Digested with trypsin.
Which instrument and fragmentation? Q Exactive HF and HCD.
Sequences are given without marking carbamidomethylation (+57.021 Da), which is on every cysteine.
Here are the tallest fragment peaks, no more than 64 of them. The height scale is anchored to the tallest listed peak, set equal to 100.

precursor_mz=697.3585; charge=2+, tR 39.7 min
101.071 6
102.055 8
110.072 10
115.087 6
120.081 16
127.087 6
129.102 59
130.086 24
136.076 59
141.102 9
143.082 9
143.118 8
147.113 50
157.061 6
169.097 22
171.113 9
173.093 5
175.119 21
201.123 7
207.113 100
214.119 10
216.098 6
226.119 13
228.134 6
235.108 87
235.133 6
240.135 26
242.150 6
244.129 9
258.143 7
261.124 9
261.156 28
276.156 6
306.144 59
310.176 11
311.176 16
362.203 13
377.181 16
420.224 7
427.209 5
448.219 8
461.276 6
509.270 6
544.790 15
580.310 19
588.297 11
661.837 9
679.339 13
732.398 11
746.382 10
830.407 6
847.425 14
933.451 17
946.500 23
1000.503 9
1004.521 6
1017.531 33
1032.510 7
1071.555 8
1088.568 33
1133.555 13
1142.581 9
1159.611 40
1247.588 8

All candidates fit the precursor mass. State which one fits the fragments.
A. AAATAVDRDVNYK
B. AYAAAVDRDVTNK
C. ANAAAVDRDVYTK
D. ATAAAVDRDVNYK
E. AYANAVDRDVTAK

Pick B, AYAAAVDRDVTNK. b and y ions that find a matching peak: 6 for A, 22 for B, 3 for C, 6 for D and 9 for E.

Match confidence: 0.99
Labelled peaks:
115.087 int. AA-CO
129.102 y1-H2O+
130.086 y1-NH3+
136.076 Imm-Y
143.082 int. AA
143.118 int. AV-CO
147.113 y1+
171.113 int. AV
201.123 int. VT
207.113 a2+
214.119 int. AAA
216.098 int. TN
235.108 b2+
242.150 int. AAV
244.129 y2-NH3+
261.156 y2+
306.144 b3+
362.203 y3+
377.181 b4+
420.224 a5+
448.219 b5+
461.276 y4+
509.270 y9++
544.790 y10++
580.310 y11++
661.837 y12++
732.398 y6+
830.407 y7-NH3+
847.425 y7+
933.451 b9+
946.500 y8+
1000.503 y9-NH3+
1004.521 a10+
1017.531 y9+
1032.510 b10+
1088.568 y10+
1133.555 b11+
1142.581 y11-NH3+
1159.611 y11+
1247.588 b12+